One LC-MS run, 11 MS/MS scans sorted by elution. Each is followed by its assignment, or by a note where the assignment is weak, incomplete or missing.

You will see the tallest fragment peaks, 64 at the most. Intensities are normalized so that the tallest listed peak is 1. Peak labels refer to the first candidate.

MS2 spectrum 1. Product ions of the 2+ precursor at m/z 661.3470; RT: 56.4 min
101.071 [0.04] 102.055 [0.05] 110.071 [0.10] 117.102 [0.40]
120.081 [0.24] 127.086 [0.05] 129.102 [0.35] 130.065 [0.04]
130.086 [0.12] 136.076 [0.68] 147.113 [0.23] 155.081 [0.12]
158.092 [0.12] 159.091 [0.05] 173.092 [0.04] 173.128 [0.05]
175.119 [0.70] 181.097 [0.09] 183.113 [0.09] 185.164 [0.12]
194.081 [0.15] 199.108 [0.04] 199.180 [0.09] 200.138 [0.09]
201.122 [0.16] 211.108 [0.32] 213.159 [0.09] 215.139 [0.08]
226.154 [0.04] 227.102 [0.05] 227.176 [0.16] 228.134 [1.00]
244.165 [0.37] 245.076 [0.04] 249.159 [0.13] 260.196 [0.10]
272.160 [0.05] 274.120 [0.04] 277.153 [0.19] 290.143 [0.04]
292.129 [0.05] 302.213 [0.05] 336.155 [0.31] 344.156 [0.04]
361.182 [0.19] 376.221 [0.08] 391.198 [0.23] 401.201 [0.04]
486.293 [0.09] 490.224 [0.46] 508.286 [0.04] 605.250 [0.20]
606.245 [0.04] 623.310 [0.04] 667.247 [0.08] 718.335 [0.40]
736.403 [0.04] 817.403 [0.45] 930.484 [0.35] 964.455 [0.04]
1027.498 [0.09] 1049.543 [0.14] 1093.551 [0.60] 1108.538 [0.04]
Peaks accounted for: y1 (175.119); y2 (290.143); y3 (361.182); y4 (490.224); y5 (605.250); y6 (718.335); y7 (817.403); y8 (930.484); y9 (1093.551); b2 (228.134); b3 (391.198); y1-NH3 (158.092); y3-NH3 (344.156); b2-NH3 (211.108); a2 (200.138); internal LV-CO (185.164); internal LV (213.159); internal DE (245.076); internal YL-CO (249.159); internal YL (277.153); internal QY (292.129); internal YLV (376.221); Imm-Q (101.071); Imm-E (102.055); Imm-Y (136.076)
Rank 1: VQYLVLDEADR isolated at M+1, probability 99%
Monoisotopic mass: 1319.6721 Da
Neutral mass: 1320.679 Da (M+1 peak)

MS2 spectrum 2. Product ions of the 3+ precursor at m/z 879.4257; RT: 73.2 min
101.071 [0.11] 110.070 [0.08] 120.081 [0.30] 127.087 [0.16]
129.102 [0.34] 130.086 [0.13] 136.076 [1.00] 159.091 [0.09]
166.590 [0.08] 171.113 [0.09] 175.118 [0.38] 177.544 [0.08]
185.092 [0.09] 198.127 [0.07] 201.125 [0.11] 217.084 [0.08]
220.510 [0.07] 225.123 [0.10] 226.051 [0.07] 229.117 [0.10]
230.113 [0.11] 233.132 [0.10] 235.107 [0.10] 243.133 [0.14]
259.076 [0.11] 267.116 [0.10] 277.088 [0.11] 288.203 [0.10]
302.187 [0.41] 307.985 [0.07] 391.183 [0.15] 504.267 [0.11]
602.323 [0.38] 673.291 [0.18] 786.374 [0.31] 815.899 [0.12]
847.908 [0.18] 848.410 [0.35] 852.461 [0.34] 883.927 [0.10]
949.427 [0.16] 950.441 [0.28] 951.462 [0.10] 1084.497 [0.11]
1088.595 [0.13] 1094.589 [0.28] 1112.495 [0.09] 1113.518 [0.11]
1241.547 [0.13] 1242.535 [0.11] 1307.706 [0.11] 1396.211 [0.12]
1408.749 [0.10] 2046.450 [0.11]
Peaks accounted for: y1 (175.118); y5 (602.323); y7 (852.461); y9 (1094.589); y11 (1307.706); y12 (1408.749); b2 (217.084); Imm-Q (101.071); Imm-H (110.070); Imm-F (120.081)
Rank 1: SEM(+15.99)FSTAVDNQTNVEIHILQGER isolated at M+2, probability 75%; or SEM(+15.99)FSTAVDN(+0.98)QTNVEIHILQGER isolated at M+1, probability 10%
Neutral mass: 2635.255 Da (M+2 peak)

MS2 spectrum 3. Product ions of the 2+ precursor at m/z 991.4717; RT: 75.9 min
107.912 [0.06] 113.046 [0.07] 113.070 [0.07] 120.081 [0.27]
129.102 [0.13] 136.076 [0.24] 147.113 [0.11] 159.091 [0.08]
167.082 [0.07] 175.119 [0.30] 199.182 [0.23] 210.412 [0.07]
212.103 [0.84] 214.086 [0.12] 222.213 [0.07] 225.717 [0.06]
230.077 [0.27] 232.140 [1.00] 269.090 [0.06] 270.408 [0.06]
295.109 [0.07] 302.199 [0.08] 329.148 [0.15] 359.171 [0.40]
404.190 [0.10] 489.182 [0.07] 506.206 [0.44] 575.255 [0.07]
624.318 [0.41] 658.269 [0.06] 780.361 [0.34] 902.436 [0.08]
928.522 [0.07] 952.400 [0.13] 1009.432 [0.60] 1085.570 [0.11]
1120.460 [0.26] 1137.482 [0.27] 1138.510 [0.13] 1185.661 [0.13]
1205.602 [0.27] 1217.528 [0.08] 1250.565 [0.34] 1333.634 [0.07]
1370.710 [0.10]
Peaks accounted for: y1 (175.119); y2 (232.140); y4 (404.190); y7 (780.361); y9 (952.400); y10 (1009.432); y11 (1137.482); y12 (1250.565); y11-NH3 (1120.460); a2 (199.182); internal PN (212.103); internal GGD (230.077); internal FM(+15.99) (295.109); internal PNF (359.171); internal PNFM(+15.99) (506.206); Imm-F (120.081)
Rank 1: IIPNFM(+15.99)IQGGDFTQGN(+0.98)GR, probability 90%
Monoisotopic mass: 1980.9364 Da
Neutral mass: 1980.929 Da

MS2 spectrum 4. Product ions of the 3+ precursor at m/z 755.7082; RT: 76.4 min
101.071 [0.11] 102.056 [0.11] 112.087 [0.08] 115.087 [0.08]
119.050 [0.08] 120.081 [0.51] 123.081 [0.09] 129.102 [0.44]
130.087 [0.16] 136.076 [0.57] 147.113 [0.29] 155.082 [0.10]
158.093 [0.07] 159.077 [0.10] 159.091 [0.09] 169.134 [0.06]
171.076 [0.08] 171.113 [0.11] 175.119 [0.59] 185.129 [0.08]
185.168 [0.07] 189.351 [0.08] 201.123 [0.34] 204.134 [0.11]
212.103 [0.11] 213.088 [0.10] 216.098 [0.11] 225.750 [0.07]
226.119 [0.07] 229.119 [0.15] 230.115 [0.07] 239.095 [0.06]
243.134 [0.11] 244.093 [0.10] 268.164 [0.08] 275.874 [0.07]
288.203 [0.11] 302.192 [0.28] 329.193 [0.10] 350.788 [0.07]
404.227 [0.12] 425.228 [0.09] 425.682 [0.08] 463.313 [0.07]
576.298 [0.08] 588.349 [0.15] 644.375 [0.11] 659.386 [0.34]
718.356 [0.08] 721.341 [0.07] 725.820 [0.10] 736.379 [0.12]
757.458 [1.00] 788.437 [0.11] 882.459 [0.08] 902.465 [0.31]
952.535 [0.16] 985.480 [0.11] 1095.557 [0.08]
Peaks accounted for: y1 (175.119); y4 (404.227); y6 (588.349); y7 (659.386); y8 (788.437); y9 (902.465); y1-NH3 (158.093); a2 (171.113); internal SAA-H2O (212.103); internal SGA (216.098); internal SAA (230.115); Imm-Q (101.071); Imm-E (102.056); Imm-R-NH3 (112.087); Imm-F (120.081)
Rank 1: TPGFSGAQLENLM(+15.99)NEAAISAAR isolated at M+1, probability 85%
Monoisotopic mass: 2263.0903 Da
Neutral mass: 2264.103 Da (M+1 peak)

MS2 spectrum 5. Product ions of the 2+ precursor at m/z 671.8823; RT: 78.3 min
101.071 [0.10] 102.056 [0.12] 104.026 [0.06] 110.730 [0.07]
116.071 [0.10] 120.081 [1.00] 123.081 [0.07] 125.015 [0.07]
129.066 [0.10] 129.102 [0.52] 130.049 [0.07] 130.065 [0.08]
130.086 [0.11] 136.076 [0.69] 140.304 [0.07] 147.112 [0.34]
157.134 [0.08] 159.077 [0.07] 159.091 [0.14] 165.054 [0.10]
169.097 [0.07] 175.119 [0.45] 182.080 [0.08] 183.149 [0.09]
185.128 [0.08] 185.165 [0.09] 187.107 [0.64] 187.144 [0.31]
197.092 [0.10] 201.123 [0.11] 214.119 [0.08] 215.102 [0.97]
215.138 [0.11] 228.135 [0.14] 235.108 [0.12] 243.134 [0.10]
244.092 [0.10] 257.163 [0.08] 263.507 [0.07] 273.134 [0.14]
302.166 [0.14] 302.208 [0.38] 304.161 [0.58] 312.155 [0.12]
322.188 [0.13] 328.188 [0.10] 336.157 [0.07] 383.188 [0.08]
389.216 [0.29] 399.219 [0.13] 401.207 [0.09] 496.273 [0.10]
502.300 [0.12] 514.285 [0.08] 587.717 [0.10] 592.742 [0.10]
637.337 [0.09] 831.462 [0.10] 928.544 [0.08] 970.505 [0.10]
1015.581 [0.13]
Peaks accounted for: y1 (147.112); y3 (389.216); y4 (502.300); y7 (831.462); y9 (1015.581); b2 (215.102); b3 (328.188); y1-H2O (129.102); y1-NH3 (130.086); y2-H2O (257.163); b2-H2O (197.092); a1 (116.071); a2 (187.107); internal AIDT (401.207); Imm-Q (101.071)
Rank 1: (+42.01)-TAIAIDTIINQK, probability 80%
Neutral mass: 1341.750 Da

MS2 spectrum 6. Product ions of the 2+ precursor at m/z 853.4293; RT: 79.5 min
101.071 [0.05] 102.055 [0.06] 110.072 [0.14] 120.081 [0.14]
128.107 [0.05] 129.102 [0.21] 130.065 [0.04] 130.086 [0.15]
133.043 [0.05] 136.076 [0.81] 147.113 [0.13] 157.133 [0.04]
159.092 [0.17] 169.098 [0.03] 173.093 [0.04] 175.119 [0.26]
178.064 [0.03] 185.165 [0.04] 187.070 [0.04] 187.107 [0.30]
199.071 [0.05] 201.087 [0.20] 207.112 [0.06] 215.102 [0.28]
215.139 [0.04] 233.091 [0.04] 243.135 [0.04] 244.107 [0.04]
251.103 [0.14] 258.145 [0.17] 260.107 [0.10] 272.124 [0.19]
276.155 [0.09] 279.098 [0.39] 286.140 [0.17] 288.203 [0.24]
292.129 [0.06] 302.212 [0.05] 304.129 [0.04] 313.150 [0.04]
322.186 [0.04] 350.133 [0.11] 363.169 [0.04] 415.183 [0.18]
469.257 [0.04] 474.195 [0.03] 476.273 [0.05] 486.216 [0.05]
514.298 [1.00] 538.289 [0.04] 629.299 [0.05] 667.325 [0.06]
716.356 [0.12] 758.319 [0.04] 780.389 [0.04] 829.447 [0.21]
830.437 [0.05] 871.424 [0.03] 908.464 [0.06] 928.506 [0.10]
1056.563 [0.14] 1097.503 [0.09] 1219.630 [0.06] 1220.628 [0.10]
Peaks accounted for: y1 (175.119); y2 (288.203); y4 (514.298); y6 (716.356); y7 (829.447); y8 (928.506); y9 (1056.563); y10 (1219.630); b2 (215.102); b3 (286.140); b4 (415.183); b5 (486.216); a2 (187.107); a3 (258.145); internal AE-CO (173.093); internal AE (201.087); internal EL-CO (215.139); internal EL (243.135); internal AEA (272.124); internal YQ (292.129); internal AYQ (363.169); Imm-Q (101.071); Imm-E (102.055); Imm-Y (136.076); y10 isotope (1220.628)
Rank 1: DVAEAYQVLSDPELR isolated at M+1, probability 99%
Monoisotopic mass: 1703.8366 Da
Neutral mass: 1704.844 Da (M+1 peak)

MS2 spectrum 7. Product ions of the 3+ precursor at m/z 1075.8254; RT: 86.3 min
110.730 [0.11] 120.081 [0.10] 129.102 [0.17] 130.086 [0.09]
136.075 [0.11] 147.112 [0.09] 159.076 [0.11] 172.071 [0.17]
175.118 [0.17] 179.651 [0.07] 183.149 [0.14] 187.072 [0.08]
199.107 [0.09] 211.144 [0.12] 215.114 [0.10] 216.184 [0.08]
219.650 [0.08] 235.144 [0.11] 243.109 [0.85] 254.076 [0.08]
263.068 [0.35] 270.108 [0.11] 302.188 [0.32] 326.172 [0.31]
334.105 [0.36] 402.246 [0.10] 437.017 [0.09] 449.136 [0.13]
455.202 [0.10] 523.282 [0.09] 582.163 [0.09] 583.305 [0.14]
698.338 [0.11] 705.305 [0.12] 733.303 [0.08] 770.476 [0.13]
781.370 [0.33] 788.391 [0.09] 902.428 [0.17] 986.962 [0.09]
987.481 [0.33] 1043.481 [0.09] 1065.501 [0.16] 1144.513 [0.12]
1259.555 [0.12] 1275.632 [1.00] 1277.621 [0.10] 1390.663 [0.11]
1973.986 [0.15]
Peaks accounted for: y1 (175.118); y3 (402.246); y7 (788.391); y8 (902.428); y9 (1065.501); y11 (1275.632); y12 (1390.663); b2 (187.072); b3 (334.105); b4 (449.136); b3-CH4SO (270.108); a2 (159.076); internal PID (326.172); internal PIDEKD (698.338); internal PTYVED (705.305); Imm-Y (136.075)
Rank 1: DAM(+15.99)DPTYVEDVPIDEKDPLYNAAEDLNR isolated at M+1, probability 90%
Monoisotopic mass: 3223.4503 Da
Neutral mass: 3224.454 Da (M+1 peak)

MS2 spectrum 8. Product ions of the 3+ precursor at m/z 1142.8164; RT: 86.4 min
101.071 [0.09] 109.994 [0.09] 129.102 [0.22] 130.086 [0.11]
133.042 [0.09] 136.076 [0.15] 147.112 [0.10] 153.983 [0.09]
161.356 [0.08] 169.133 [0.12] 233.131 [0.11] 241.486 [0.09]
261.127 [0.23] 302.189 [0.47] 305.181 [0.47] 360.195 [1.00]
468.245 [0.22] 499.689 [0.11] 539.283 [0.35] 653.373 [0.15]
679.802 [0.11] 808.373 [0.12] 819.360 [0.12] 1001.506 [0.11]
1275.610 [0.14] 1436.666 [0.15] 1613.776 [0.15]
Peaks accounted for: y1 (147.112); y3 (305.181); y4 (468.245); y5 (539.283); y11 (1275.610); b2 (261.127); b3 (360.195); y1-H2O (129.102); y1-NH3 (130.086); a2 (233.131); Imm-C(cam) (133.042); Imm-Y (136.076)
Rank 1: M(+15.99)LVVPEEDEDEDDSEELC(+57.02)NC(+57.02)TFTLAYGTK isolated at M+1, probability 90%
Monoisotopic mass: 3424.4157 Da
Neutral mass: 3425.427 Da (M+1 peak)

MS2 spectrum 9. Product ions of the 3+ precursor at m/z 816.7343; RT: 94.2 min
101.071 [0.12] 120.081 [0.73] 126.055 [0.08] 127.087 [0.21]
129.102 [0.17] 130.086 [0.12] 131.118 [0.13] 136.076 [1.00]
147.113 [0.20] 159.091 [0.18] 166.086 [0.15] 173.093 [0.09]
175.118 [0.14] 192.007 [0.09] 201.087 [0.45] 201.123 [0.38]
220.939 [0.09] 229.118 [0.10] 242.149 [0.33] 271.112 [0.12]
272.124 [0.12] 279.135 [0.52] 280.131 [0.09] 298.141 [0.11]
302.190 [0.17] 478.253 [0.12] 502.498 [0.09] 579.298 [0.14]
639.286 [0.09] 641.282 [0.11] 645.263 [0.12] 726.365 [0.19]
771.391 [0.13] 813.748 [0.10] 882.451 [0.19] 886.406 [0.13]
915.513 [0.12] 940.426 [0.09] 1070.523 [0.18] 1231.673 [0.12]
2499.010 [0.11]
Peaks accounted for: y1 (147.113); y4 (478.253); y5 (579.298); y6 (726.365); y8 (882.451); y10 (1070.523); b2 (242.149); b8 (771.391); b9 (886.406); y1-H2O (129.102); y1-NH3 (130.086); internal VE-CO (201.123); internal VE (229.118); Imm-Q (101.071); Imm-F (120.081); Imm-Y (136.076); Imm-W (159.091)
Rank 1: IQWGSAGADYVVESTGVFTTTEK isolated at M+2, probability 90%
Monoisotopic mass: 2445.1700 Da
Neutral mass: 2447.181 Da (M+2 peak)

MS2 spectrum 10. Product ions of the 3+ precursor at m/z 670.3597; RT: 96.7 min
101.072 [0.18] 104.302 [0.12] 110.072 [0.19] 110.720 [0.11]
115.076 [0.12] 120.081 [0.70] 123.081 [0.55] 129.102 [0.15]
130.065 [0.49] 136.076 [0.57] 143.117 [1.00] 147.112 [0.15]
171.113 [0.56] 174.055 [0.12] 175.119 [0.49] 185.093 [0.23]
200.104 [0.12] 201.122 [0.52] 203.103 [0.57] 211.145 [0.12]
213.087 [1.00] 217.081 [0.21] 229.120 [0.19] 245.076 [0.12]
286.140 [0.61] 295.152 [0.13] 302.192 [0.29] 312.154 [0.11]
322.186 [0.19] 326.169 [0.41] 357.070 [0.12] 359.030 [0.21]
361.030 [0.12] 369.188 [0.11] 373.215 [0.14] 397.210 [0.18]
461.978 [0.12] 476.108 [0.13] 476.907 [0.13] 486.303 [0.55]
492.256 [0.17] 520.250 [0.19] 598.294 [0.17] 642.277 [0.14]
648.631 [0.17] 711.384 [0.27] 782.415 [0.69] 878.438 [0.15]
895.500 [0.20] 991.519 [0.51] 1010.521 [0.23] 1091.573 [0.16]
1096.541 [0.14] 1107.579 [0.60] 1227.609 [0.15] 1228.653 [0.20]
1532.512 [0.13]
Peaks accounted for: y1 (175.119); y3 (373.215); y4 (486.303); y7 (878.438); y8 (991.519); b2 (171.113); b3 (286.140); a2 (143.117); internal PDV (312.154); internal DIP (326.169); internal PDVAH (520.250); Imm-H (110.072); Imm-Y (136.076)
Rank 1: GLDIPDVAHVINYDLPTR isolated at M+1, probability 90%
Monoisotopic mass: 2007.0425 Da
Neutral mass: 2008.057 Da (M+1 peak)

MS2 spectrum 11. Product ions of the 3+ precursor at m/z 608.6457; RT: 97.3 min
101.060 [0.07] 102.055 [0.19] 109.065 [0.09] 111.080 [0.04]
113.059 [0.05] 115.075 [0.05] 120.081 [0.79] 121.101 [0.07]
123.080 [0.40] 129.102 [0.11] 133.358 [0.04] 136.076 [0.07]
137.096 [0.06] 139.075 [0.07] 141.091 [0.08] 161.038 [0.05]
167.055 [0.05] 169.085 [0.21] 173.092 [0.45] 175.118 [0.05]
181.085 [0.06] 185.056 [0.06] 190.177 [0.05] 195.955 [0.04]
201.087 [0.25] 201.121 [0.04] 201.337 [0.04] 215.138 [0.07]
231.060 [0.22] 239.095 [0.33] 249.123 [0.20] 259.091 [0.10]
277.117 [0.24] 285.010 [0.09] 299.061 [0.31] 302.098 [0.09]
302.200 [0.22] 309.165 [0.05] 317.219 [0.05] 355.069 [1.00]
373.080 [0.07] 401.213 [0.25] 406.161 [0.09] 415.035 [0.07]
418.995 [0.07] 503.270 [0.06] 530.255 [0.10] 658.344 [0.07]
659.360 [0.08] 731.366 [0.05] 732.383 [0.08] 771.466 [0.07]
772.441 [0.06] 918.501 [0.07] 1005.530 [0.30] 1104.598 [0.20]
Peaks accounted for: y1 (175.118); y3 (401.213); y4 (530.255); y5 (658.344); y7 (918.501); y8 (1005.530); y8++ (503.270); y9 (1104.598); b2 (201.087); a2 (173.092); internal EFE (406.161); Imm-E (102.055); Imm-F (120.081)
Rank 1: AEFEEIVSFLKEPER isolated at M+1, probability 99%
Monoisotopic mass: 1821.9149 Da
Neutral mass: 1822.915 Da (M+1 peak)

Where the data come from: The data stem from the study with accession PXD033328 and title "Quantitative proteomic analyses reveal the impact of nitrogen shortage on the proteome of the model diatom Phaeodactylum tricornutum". The sample was taken from Phaeodactylum tricornutum. Sample details: strain: Pt1 CCMP2561; material: cells; time: 7 days. The digesting enzyme was trypsin. Peptides were fragmented with HCD and the spectra were recorded on Q Exactive HF.